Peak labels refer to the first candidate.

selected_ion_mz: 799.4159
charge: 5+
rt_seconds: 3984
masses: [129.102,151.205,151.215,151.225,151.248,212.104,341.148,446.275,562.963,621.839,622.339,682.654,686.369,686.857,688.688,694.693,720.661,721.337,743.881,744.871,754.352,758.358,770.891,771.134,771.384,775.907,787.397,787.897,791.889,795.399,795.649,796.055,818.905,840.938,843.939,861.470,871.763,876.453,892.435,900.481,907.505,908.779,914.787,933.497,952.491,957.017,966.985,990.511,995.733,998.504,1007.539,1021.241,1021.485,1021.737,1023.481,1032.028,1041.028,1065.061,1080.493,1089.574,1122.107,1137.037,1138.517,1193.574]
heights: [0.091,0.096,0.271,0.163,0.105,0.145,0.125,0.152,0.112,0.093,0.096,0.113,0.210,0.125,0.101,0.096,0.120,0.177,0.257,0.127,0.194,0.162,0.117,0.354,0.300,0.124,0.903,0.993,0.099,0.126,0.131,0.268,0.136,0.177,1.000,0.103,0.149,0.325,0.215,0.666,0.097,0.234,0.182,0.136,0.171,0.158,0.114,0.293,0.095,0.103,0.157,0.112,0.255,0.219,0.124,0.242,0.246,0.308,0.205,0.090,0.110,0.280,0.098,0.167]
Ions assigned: {"446.275": "y(4)+", "562.963": "y(14)+++", "621.839": "y(10)++", "622.339": "b(17)+++", "686.369": "y(11)++", "743.881": "y(12)++", "787.397": "y(13)++", "787.897": "y(13)++ 13C", "840.938": "b(15)++", "843.939": "y(14)++", "876.453": "b(16)++", "900.481": "y(15)++", "907.505": "b(8)+", "957.017": "y(16)++", "990.511": "b(18)++", "1007.539": "y(17)++", "1032.028": "b(19)-H2O++", "1041.028": "b(19)++", "1065.061": "y(18)++"}
Putative peptide: AFYGLKQVEKANEAMAIDTLLISDELFRHQDVATR [high]
Theoretical neutral mass: 3992.0466 Da; Precursor mass error: -0.9 ppm; Share of listed intensity explained: 48%; Backbone bonds with an ion: 13 of 34; From protein: Protein pelota homolog (PELO, Q9BRX2); Taxon: Homo sapiens; Residues whose order the peaks leave open: A1-V8, E9-M15, L26-D31, V32-R35

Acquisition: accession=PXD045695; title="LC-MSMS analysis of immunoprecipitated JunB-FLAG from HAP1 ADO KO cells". The analysed material came from Homo sapiens. The study asks whether N-terminal cysteine proteins are acetylated by NatA or oxidised by the oxygen-sensing enzyme ADO. Here, FLAG-tagged JunB was immunoprecipitated from ADO knockout HAP1 cells treated with control siRNA or siRNA against NAA10 or NAA20, with two biological replicates each. The JunB N-terminal acetylation status was then determined by LC-MS/MS. Sample details: strain: HAP1; material: cells; genotype: ADO knockout, transfected with JUNB-FLAG plasmid; health: chronic myelogenous leukemia derived cell line; treatment: non-targeting control siRNA; dose: 25 nM siRNA; medium: IMDM; extract: JUNB-FLAG immunoprecipitation (Flag-Trap), Arg-C digest. Fragmentation: HCD; instrument: Orbitrap Eclipse.